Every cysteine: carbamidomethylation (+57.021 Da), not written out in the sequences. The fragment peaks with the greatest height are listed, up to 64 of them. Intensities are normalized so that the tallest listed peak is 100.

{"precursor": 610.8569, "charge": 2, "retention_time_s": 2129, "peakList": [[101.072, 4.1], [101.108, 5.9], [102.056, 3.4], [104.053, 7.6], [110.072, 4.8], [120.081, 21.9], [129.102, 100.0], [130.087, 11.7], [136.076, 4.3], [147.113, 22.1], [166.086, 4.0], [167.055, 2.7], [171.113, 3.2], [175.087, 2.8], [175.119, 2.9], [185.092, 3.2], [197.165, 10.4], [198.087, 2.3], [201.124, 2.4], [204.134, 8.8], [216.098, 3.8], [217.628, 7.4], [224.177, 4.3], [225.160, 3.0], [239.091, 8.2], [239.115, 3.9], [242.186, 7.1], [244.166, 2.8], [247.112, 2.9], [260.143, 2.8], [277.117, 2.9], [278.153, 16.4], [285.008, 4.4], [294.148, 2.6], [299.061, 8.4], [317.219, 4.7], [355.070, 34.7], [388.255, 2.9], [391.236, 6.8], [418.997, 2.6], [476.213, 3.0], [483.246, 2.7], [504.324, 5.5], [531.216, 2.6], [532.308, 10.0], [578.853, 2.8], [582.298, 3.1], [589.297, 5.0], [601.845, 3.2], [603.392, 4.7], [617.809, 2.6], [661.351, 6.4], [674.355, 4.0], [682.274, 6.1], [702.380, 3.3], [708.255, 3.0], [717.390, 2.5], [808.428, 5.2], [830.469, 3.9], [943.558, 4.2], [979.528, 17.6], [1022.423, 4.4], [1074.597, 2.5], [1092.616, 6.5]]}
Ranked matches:
1) KLSSW[Oxidation]VLLMK | confident
Mods: oxidation on W5
Molecular formula: C57H97N13O14S
Mass error: -0.5 ppm
Cleavages seen: 7 of 9
From protein: Alpha-1-antitrypsin (SERPINA1, P01009)
Taxon: Homo sapiens
Order taken from the database: S3-W5
Fragment annotation: 101.108 -> a1, 104.053 -> imm(M), 129.102 -> y1-H2O, 130.087 -> y1-NH3, 147.113 -> y1, 224.177 -> b2-H2O, 225.160 -> b2-NH3, 242.186 -> b2, 260.143 -> y2-H2O, 278.153 -> y2, 391.236 -> y3, 476.213 -> internal SSW[Oxidation]V, 504.324 -> y4, 601.845 -> p-H2O++, 603.392 -> y5, 717.390 -> b6, 830.469 -> b7, 943.558 -> b8, 979.528 -> y8, 1074.597 -> b9, 1092.616 -> y9

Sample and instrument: Species of origin: Homo sapiens. Experimental condition: material: HDL from plasma; clinical group: healthy control (potential kidney donor). The enzyme used for digestion was trypsin. The experiment used Q Exactive as its mass spectrometer.